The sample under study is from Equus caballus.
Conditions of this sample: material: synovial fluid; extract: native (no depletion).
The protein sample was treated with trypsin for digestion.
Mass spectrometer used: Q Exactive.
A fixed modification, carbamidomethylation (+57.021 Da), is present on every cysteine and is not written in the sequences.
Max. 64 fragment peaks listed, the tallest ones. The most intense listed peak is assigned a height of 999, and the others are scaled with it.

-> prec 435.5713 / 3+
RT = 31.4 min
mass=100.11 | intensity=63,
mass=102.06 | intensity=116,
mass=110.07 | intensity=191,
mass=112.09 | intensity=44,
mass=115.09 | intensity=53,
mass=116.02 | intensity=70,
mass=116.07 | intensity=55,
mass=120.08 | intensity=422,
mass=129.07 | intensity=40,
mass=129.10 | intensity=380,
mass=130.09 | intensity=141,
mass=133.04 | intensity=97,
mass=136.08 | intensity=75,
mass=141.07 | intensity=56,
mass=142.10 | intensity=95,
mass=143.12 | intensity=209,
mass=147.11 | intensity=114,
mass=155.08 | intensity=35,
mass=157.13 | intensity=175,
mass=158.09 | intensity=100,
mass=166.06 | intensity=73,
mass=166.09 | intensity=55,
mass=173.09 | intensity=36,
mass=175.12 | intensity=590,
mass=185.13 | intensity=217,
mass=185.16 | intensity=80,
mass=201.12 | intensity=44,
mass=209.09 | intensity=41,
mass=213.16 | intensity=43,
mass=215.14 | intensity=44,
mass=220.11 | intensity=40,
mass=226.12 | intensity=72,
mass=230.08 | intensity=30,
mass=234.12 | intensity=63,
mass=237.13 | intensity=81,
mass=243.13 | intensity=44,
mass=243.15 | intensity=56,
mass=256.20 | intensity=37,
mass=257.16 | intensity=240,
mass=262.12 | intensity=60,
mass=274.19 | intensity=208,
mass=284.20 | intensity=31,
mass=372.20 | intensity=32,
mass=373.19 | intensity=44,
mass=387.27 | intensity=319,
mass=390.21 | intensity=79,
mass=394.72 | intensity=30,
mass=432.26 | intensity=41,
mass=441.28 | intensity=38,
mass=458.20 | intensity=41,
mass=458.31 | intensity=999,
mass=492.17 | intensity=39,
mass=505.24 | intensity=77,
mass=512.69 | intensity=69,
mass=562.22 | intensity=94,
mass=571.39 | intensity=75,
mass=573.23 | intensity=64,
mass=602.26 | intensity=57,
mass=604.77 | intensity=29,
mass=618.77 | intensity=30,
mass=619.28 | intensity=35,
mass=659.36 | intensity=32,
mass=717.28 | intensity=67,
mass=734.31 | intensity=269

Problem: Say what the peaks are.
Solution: y1 at 175.12 | y2 at 274.19 | y3 at 387.27 | y4 at 458.31 | y5 at 571.39 | b2 at 243.15 | b3 at 390.21 | b4 at 505.24 | b5 at 619.28 | b6 at 734.31 | y1-NH3 at 158.09 | y2-NH3 at 257.16 | y4-NH3 at 441.28 | b2-NH3 at 226.12 | b3-H2O at 372.20 | b3-NH3 at 373.19 | b5-NH3 at 602.26 | b6-NH3 at 717.28 | int. IA-CO at 157.13 | int. IA at 185.13 | int. LV-CO at 185.16 | int. LV at 213.16 | int. DN at 230.08 | int. NF-CO at 234.12 | int. NF at 262.12 | int. ALV at 284.20 | int. FDND at 492.17 | imm. R-NH3 at 112.09 | imm. F at 120.08

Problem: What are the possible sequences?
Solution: KNFDNDIALVR 0.99